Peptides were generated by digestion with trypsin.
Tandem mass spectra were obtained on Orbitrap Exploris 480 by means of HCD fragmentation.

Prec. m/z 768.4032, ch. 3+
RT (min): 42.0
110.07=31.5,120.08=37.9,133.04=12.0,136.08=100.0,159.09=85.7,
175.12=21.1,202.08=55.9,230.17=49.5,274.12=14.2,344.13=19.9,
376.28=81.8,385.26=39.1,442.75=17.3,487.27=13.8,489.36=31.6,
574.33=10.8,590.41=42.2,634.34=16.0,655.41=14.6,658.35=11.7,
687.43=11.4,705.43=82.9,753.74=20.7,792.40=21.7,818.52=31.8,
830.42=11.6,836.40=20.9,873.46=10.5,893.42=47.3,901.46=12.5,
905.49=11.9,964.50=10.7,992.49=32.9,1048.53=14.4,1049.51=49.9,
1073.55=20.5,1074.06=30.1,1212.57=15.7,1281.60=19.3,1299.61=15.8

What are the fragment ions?
376.28 y1; 489.36 y2; 590.41 y3; 705.43 y4; 818.52 y5; 487.27 b2; 634.34 b3; 836.40 b5; 893.42 b6; 992.49 b7; 1049.51 b8; 1212.57 b9; 1299.61 b10; 687.43 y4-H2O; 964.50 y15-NH3++; 1281.60 b10-H2O; 274.12 internal-SW; 120.08 imm F; 136.08 imm Y; 159.09 imm W; 230.17 whole tag

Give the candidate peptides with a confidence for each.
(+229.16)-EQFSDGVGYSWIDTLK(+229.16)
Match probability: 99%
Other candidates: nothing close